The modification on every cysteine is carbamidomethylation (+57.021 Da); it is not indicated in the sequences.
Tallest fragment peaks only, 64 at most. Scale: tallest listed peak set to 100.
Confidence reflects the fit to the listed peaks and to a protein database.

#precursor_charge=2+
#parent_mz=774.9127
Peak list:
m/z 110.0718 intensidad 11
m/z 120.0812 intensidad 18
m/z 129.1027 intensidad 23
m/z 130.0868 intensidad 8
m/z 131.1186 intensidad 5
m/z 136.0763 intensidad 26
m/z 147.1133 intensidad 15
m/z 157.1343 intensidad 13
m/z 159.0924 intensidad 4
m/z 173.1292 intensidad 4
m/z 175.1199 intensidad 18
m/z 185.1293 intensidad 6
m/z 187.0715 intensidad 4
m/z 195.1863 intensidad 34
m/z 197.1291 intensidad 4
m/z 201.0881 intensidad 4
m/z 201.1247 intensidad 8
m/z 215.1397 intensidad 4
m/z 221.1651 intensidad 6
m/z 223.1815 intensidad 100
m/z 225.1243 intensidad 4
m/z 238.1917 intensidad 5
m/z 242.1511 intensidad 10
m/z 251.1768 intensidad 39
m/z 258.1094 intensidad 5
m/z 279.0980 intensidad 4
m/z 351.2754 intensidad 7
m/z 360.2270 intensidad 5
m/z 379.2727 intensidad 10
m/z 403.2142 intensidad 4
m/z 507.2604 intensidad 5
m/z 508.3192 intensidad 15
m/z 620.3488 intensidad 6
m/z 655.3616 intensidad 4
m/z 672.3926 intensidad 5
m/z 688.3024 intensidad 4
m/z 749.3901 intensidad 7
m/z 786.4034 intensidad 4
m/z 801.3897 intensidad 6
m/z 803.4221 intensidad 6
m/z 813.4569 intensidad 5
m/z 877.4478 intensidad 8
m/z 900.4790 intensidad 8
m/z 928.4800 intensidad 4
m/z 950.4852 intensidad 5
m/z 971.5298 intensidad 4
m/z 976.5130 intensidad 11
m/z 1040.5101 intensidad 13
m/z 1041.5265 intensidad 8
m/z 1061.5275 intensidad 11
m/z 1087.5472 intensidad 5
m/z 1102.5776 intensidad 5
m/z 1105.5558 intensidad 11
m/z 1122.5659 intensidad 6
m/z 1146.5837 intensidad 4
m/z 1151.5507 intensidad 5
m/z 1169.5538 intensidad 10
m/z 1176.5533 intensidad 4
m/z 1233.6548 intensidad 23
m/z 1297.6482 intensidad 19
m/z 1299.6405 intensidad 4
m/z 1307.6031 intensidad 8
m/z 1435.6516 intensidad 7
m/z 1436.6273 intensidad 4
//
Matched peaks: y(1) +K 147.1133, y(3) +NV 360.2270, y(4) +M(ox) 507.2604, y(5) +L 620.3488, y(6) +E 749.3901, y(7) +Q 877.4478, y(8) +Y 1040.5101, b(2) +(pyro)-QL 225.1243, b(5) +RKY 672.3926, y(1)-H2O 129.1027, y(1)-NH3 130.0868, y(8)-CH4SO 976.5130, b(5)-NH3 655.3616, a(2) 197.1291, imm. Y 136.0763
Proposed peptides:
1. (pyro)-QLRKYQELM(ox)NVK [99%]
Chemical formula: C68H113N19O20S
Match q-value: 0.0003
Source protein: Keratin, type II cytoskeletal 80 (KRT80, Q6KB66)
Precursor neutral mass: 1547.811 Da
Residues the ladder does not order: Q1-L2, R3-K4, N10-V11

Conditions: Sample organism: Homo sapiens. Recorded for this sample: material: integrin adhesion complexes from keratinocytes; time: 72 h culture; extract: DTBP-crosslinked integrin adhesion complex isolation, in-gel trypsin digestion. The enzyme used for digestion was trypsin. Instrument used: Q Exactive HF.